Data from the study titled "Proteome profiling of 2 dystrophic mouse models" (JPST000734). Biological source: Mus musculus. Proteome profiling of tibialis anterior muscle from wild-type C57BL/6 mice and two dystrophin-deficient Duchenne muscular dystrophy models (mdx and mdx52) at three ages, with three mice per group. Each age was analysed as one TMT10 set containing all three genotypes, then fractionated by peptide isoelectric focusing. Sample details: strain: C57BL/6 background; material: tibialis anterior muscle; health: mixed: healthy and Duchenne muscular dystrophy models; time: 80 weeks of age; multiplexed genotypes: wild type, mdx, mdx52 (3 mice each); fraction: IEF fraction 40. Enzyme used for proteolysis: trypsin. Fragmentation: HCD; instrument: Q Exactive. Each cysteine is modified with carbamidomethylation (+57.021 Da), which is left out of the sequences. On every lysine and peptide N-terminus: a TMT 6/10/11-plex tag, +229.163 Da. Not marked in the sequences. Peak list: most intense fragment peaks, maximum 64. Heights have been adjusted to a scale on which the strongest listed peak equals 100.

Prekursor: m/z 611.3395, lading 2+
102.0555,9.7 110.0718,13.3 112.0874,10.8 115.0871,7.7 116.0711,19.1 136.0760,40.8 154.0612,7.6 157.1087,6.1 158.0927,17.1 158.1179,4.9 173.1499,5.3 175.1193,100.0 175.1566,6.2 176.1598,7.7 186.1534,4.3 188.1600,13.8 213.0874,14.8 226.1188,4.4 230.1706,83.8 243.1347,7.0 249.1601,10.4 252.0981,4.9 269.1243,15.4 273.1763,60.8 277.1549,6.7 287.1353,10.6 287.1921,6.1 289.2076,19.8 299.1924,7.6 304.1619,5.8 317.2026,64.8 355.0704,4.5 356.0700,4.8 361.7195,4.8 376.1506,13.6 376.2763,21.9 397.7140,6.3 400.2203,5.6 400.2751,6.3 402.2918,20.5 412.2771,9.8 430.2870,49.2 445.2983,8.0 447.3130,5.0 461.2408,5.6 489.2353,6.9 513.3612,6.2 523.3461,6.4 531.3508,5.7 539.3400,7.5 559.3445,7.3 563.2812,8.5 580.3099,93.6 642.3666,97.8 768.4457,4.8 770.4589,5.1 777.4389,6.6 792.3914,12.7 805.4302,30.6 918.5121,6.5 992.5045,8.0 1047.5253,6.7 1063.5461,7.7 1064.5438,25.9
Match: SLPDYLER - 99%
Formula: C52[13C]4H89N12[15N]O17 | Calculated monoisotopic mass: 1220.6604 Da | Intensity explained: 69% | Bonds covered: 6 of 7 | Source protein: Apolipoprotein B-100 (Apob, E9Q414) | Location: 2075-2082 | Observed mass: 1220.664 Da | Order not fixed by the main ion series: P3-D4
Fragment matches: [(102.06, "Imm-E"), (112.09, "Imm-R-NH3"), (136.08, "Imm-Y"), (157.11, "y(1)-H2O"), (158.09, "y(1)-NH3"), (175.12, "y(1)"), (213.09, "int. PD"), (230.17, "tag ion"), (243.13, "int. LE"), (249.16, "int. YL-CO"), (277.15, "int. YL"), (287.14, "y(2)-NH3"), (289.21, "a(1)"), (304.16, "y(2)"), (317.20, "b(1)"), (376.15, "int. PDY"), (400.22, "y(3)-NH3"), (402.29, "a(2)"), (412.28, "b(2)-H2O"), (430.29, "b(2)"), (489.24, "int. LPDY"), (563.28, "y(4)-NH3"), (580.31, "y(4)"), (642.37, "b(4)"), (777.44, "a(5)"), (792.39, "y(6)"), (805.43, "b(5)"), (918.51, "b(6)")]